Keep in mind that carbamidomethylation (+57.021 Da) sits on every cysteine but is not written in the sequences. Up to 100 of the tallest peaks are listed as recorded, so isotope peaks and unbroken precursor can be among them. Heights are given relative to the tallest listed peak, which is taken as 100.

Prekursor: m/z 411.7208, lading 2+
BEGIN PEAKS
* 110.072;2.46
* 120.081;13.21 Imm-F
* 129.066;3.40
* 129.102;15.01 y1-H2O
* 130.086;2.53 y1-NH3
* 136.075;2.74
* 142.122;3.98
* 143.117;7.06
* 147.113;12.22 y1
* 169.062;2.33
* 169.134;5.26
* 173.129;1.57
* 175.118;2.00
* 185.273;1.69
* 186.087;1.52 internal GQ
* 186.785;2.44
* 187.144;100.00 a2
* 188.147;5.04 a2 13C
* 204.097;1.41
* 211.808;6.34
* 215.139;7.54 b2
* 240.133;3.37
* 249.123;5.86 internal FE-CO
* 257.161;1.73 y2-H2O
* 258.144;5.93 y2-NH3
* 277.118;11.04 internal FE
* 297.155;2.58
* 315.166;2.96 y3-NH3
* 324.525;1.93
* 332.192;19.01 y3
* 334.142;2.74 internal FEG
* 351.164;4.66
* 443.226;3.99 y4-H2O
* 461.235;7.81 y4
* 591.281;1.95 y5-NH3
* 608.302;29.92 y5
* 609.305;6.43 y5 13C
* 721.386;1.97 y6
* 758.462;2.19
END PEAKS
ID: TLFEGQK
How sure: highly likely, 95%
Molecular formula: C37H59N9O12; Theoretical neutral mass: 821.4283 Da; Matched intensity: 82%; Backbone bonds with an ion: 5 of 6; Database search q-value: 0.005; Protein: Cold shock-like protein CspB (cspB, P36995); Residues: 44-50; Species: Escherichia coli; Neutral mass: 821.427 Da; Residues whose order the peaks leave open: G5-Q6

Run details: The protein sample was treated with trypsin for digestion. Which instrument? Q Exactive HF.